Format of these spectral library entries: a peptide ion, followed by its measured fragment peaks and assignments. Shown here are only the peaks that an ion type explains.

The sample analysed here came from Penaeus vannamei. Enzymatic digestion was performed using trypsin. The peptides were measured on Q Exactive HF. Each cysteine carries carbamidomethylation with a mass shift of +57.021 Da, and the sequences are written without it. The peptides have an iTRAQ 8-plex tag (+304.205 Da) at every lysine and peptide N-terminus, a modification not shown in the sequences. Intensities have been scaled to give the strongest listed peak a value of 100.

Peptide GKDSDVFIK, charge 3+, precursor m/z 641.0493
305.207(13.9) intact tag / 362.226(8.9) b1 / 397.764(8.0) b2^2
451.312(48.2) y1 / 455.278(49.1) b3^2 / 498.793(6.7) b4^2
547.300(5.1) b5-18^2 / 556.307(100.0) b5^2 / 564.394(21.0) y2
605.842(26.1) b6^2 / 635.045(7.1) precursor-18^3 / 679.376(46.8) b7^2
711.465(20.7) y3 / 735.916(15.7) b8^2 / 810.538(17.3) y4
925.552(4.1) y5 / 1012.582(11.2) y6 / 1111.603(7.3) b5
1357.752(5.4) b7 / 1452.815(4.4) b8-18 / 1470.814(6.7) b8
P(correct): 0.90

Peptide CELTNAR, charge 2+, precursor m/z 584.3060
112.086(13.4) R-17 immonium / 158.094(23.1) y1-17 / 175.119(100.0) y1
246.152(15.6) y2 / 343.169(22.4) y3-17 / 461.244(33.2) y4
465.237(27.6) b1 / 566.282(14.2) a2 / 574.332(51.9) y5
575.310(17.6) precursor-18^2 / 575.789(25.6) precursor-17^2 / 594.279(52.6) b2
703.373(42.1) y6 / 707.355(20.8) b3 / 922.449(15.9) b5
P(correct): 0.98

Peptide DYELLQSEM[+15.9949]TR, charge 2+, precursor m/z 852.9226
112.087(6.2) R-17 immonium / 136.076(10.8) Y immonium / 158.092(8.7) y1-17
175.119(53.2) y1 / 259.139(9.4) y2-17 / 276.165(6.7) y2
305.209(9.9) intact tag / 359.200(7.6) y3-64 / 420.235(71.7) b1
555.302(6.0) a2 / 575.278(6.4) y5-64 / 583.297(9.1) b2
684.341(5.7) a3 / 703.335(6.6) y6-64 / 712.341(23.8) b3
820.922(100.0) precursor-64^2 / 825.426(20.8) b4 / 844.405(19.4) precursor-17^2
929.504(13.1) y8-64 / 938.515(12.1) b5 / 1058.535(6.0) y9-64
1221.608(31.0) y10-64
P(correct): 0.99